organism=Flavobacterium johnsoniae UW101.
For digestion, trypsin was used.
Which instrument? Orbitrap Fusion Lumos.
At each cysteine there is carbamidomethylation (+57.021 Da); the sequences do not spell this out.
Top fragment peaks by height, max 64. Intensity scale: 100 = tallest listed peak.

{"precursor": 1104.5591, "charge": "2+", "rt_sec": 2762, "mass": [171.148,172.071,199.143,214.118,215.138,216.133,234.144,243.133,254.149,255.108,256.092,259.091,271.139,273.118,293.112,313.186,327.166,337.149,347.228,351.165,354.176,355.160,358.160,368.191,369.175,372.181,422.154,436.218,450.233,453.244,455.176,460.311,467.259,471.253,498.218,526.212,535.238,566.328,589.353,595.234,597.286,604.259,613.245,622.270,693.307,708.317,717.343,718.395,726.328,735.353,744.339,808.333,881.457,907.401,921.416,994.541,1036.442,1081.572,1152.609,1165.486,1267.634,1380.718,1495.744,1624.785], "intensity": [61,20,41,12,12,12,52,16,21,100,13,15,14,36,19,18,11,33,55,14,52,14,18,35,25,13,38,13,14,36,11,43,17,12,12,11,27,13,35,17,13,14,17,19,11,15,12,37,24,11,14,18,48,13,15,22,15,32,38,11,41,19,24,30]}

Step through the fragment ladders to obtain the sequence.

The uncharged mass of the precursor at m/z 1104.5591 (2+) is 2207.104 Da.

From a start of water plus a proton (19.018), the y ions read from the C-terminal end:
y2 234.144: +215.126 = a mass that would fit K + S
y3 347.228: +113.084 = L/I
y4 460.311: +113.083 = L/I
y5 589.353: +129.042 = E
y6 718.395: +129.042 = E
y7 881.457: +163.062 = Y
y8 994.541: +113.084 = L/I
y9 1081.572: +87.031 = S
y10 1152.609: +71.037 = A
y11 1267.634: +115.025 = D
y12 1380.718: +113.084 = L/I
y13 1495.744: +115.026 = D
y14 1624.785: +129.041 = E
From the final y ion to the full peptide (MH+): 583.33 = a gap that this step does not resolve

We read the b series from the N-terminus, starting from a proton (1.007):
b2 199.143: +198.136 = perhaps V + V
b3 313.186: +114.043 = N
b5 471.253: +158.067 = a mass that would fit A + S, or G + T

From b 471.253, y 1624.785 and the neutral mass: 113.08 = L/I

Sequence with mass gaps: [198.136]N[158.067]LEDLDASLYEELL[215.126]. Any L could be I.

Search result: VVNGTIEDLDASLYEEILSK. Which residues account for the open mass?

VV accounts for the 198.136 gap (calc. 198.137).
GT accounts for the 158.067 gap (calc. 158.069).
SK accounts for the 215.126 gap (calc. 215.127).
Whole peptide: calculated 2207.121 Da, measured 2207.104.

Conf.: almost certain
What each peak is: {"a2": 171.148, "int NG": 172.071, "b2": 199.143, "int VN": 214.118, "int TI": 215.138, "y2-H2O": 216.133, "y2": 234.144, "int IE": 243.133, "int NGT-H2O": 255.108, "int EE": 259.091, "int VNG": 271.139, "int NGT": 273.118, "int YE": 293.112, "b3": 313.186, "y3": 347.228, "int IED": 358.160, "int YEE": 422.154, "b5-H2O": 453.244, "y4": 460.311, "b5": 471.253, "int LYEE": 535.238, "b6-H2O": 566.328, "y5": 589.353, "y6": 718.395, "y7": 881.457, "y8": 994.541, "y9": 1081.572, "y10": 1152.609, "y11": 1267.634, "y12": 1380.718, "y13": 1495.744, "y14": 1624.785}